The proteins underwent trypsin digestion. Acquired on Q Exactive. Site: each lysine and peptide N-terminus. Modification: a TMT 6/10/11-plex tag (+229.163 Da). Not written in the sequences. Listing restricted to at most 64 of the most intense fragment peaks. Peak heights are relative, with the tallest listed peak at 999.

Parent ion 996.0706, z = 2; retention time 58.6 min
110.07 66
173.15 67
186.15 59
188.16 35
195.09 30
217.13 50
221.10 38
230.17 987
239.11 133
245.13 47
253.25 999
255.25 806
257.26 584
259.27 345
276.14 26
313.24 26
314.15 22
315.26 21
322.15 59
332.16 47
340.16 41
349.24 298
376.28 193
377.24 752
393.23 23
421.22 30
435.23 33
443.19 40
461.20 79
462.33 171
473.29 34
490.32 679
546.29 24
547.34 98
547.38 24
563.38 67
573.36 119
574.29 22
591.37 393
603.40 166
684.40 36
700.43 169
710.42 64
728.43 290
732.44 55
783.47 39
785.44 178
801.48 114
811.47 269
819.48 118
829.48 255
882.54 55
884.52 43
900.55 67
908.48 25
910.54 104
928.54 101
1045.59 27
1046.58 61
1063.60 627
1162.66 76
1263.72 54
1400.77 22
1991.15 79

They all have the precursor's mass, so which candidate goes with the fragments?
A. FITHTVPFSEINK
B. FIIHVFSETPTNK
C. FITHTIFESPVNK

Selected: A, FITHTVPFSEINK.

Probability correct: 0.99
Peak identities: immonium H 110.07, internal PF-CO 217.13, internal TH-H2O 221.10, whole tag 230.17, internal TH 239.11, internal PF 245.13, internal PFS-H2O 314.15, internal THT-H2O 322.15, internal PFS 332.16, internal THT 340.16, a1 349.24, y1 376.28, b1 377.24, internal HTVP 435.23, internal PFSE 461.20, a2 462.33, y2-NH3 473.29, b2 490.32, a3 563.38, b3-H2O 573.36, internal PFSEI 574.29, b3 591.37, y3 603.40, a4 700.43, b4-H2O 710.42, b4 728.43, y4 732.44, a5 801.48, b5-H2O 811.47, y5 819.48, b5 829.48, a6 900.55, b6-H2O 910.54, b6 928.54, y7-H2O 1045.59, y7-NH3 1046.58, y7 1063.60, y8 1162.66, y9 1263.72, y10 1400.77